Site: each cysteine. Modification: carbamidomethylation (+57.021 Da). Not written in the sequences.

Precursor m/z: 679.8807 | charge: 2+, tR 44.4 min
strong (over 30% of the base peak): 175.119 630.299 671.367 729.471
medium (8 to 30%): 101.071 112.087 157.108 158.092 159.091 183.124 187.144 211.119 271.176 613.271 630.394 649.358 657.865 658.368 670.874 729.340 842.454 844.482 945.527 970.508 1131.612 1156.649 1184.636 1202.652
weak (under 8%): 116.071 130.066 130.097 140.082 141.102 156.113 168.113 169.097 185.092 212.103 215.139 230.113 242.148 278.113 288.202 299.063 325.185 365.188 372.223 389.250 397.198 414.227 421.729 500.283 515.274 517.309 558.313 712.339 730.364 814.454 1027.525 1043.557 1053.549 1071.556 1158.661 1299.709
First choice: RAWTDVIQTLR
Est. probability: 0.99
Mods: none
Monoisotopic mass: 1357.7466 Da
Explained intensity: 79%
Order taken from the database: none
Peak assignments: imm. Q = 101.071; imm. R-NH3 = 112.087; y1-H2O = 157.108; y1-NH3 = 158.092; imm. W = 159.091; y1 = 175.119; internal TL-CO = 187.144; b2-NH3 = 211.119; internal QT-H2O = 212.103; internal TL = 215.139; internal QT = 230.113; internal IQ = 242.148; y2-NH3 = 271.176; y2 = 288.202; b6++ = 365.188; y3-NH3 = 372.223; y3 = 389.250; b3-NH3 = 397.198; b3 = 414.227; b7++ = 421.729; y4-NH3 = 500.283; b4 = 515.274; y4 = 517.309; b5-NH3 = 613.271; b5 = 630.299; y5 = 630.394; p-H2O++ = 670.874; p-NH3++ = 671.367; b6-NH3 = 712.339; y6 = 729.471; a7 = 814.454; b7 = 842.454; y7 = 844.482; y8 = 945.527; b8 = 970.508; a9 = 1043.557; b9-H2O = 1053.549; b9 = 1071.556; y9 = 1131.612; a10 = 1156.649; b10 = 1184.636; y10 = 1202.652

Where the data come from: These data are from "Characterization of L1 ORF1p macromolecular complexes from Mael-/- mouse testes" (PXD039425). Species of origin: Mus musculus. Sample details: strain: C57BL/6; material: testis extract; genotype: Mael knockout; time: 3 months of age; treatment: anti-ORF1p immunoprecipitation; rnase treatment: RNase A, T1 and I. Digest: trypsin. The fragmentation method was HCD, and the measurements were made on Q Exactive.